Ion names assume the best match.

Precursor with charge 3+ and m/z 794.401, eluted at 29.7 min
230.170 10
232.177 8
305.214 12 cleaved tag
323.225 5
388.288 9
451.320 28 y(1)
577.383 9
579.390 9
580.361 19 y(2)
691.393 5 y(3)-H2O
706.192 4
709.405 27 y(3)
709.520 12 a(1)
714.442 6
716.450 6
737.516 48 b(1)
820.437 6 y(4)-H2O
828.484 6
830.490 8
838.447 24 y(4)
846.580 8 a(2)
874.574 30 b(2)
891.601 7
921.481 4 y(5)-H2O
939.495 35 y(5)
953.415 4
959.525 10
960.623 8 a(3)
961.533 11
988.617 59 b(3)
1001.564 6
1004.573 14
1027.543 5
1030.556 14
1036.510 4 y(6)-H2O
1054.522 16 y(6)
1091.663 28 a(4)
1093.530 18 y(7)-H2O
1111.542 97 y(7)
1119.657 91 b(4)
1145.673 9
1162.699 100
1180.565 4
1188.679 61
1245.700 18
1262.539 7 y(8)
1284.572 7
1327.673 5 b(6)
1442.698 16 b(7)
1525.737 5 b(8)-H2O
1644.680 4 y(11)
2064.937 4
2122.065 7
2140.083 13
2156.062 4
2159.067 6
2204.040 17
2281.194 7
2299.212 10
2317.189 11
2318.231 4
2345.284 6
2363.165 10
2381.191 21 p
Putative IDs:
1) (tmtpro)-K(tmtpro)HNMC(triox)GDTEEEK(tmtpro) (fairly confident)
Mods: a TMTpro tag on the N-terminus, a TMTpro tag on K1, trioxidation on C5 and a TMTpro tag on K12
Backbone bonds with an ion: 11 of 11
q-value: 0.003

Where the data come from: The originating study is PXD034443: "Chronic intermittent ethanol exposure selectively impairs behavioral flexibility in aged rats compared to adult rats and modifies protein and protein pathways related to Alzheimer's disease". Derived from Rattus norvegicus. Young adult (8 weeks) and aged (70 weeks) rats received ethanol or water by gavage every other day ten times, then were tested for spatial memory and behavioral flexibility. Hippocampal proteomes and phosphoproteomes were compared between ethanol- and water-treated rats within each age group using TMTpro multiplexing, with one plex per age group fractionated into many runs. Experimental condition: material: hippocampus; time: aged (70 weeks old at start); tmt mix: ethanol gavage and water gavage rats; fraction: 21. Proteins were digested with trypsin. Data acquired on Q Exactive HF.